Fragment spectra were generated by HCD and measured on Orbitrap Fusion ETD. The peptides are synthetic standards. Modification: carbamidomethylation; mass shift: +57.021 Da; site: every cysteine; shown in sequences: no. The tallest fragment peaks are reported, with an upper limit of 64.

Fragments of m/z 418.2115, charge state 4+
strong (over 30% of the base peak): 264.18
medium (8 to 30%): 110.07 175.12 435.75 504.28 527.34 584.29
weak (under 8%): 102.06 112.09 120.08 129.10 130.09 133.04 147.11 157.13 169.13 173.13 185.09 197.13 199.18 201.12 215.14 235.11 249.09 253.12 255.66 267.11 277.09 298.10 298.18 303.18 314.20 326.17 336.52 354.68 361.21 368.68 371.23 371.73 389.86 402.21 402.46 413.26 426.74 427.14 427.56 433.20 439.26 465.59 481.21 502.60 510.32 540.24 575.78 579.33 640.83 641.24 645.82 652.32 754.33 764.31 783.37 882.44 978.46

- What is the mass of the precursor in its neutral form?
  Taking the proton mass 1.00728 off the m/z and then multiplying by 4 gives 1668.817 Da.

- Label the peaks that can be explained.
  175.12: y1 +R
527.34: y4 +PVR
264.18: y4++
435.75: y7++ +EVD
504.28: y8++ +H
336.52: y8+++
584.29: y9++ +C
389.86: y9+++
640.83: y10++ +L
427.56: y10+++
277.09: b2 +M(+15.99)E
314.20: y2-NH3
413.26: y3-NH3
510.32: y4-NH3
255.66: y4-NH3++
426.74: y7-H2O++
575.78: y9-NH3++
326.17: b3-CH4SO
439.26: b4-CH4SO
249.09: a2
402.21: precursor-CH4SO++++
169.13: internal-PV-CO
197.13: internal-PV
267.11: internal-HE
298.10: internal-CH
427.14: internal-CHE
481.21: internal-HEVD
102.06: Imm-E
110.07: Imm-H
112.09: Imm-R-NH3
133.04: Imm-C(cam)
402.46: precursor-CH4SO++++ 13C

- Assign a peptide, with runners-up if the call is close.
  #1 M(+15.99)ELLCHEVDPVRR (99%)